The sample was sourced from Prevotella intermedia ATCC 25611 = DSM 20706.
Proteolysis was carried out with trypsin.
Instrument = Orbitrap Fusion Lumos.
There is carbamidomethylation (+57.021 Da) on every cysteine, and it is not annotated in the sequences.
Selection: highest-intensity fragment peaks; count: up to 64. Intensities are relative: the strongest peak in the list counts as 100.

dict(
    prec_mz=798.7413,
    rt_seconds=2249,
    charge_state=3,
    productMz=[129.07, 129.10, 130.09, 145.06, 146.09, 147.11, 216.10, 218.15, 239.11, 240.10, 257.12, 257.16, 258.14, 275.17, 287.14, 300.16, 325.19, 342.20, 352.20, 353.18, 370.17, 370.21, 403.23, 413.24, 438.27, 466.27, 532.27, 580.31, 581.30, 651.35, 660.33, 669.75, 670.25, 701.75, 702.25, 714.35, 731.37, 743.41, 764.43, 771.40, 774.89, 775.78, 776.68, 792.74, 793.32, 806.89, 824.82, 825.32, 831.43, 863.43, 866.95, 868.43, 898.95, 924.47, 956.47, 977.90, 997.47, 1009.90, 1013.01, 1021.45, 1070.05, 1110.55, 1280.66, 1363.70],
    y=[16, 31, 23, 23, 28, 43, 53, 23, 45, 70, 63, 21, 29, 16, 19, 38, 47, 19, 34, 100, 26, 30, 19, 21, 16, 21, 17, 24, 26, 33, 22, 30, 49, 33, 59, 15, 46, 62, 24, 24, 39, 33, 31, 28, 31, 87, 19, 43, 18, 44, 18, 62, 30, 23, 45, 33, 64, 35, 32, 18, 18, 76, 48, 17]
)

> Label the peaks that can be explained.
147.11 -> y1 +K; 218.15 -> y2 +A; 403.23 -> y4 +NA; 532.27 -> y5 +E; 660.33 -> y6 +Q; 731.37 -> y7 +A; 868.43 -> y8 +H; 997.47 -> y9 +E; 1110.55 -> y10 +I; 1280.66 -> y12 +GI; 714.35 -> y13²⁺ +M(ox); 806.89 -> y15²⁺ +GQ; 863.43 -> y16²⁺ +I; 898.95 -> y17²⁺ +A; 956.47 -> y18²⁺ +D; 1013.01 -> y19²⁺ +I; 257.12 -> b2 +QQ; 370.21 -> b3 +I; 129.10 -> y1-H2O; 130.09 -> y1-NH3; 1363.70 -> y13-CH4SO; 774.89 -> y15-CH4SO²⁺; 831.43 -> y16-CH4SO²⁺; 866.95 -> y17-CH4SO²⁺; 924.47 -> y18-CH4SO²⁺; 239.11 -> b2-H2O; 240.10 -> b2-NH3; 352.20 -> b3-H2O; 353.18 -> b3-NH3; 466.27 -> b4-NH3; 580.31 -> b5-H2O; 581.30 -> b5-NH3; 651.35 -> b6-H2O; 764.43 -> b7-H2O; 792.74 -> prec-H2O³⁺; 300.16 -> IDA internal; 342.20 -> IID internal; 413.24 -> IIDA internal

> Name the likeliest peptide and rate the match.
QQIIDAIGQM(ox)GIIEHAQENAAK [near certain, 99%]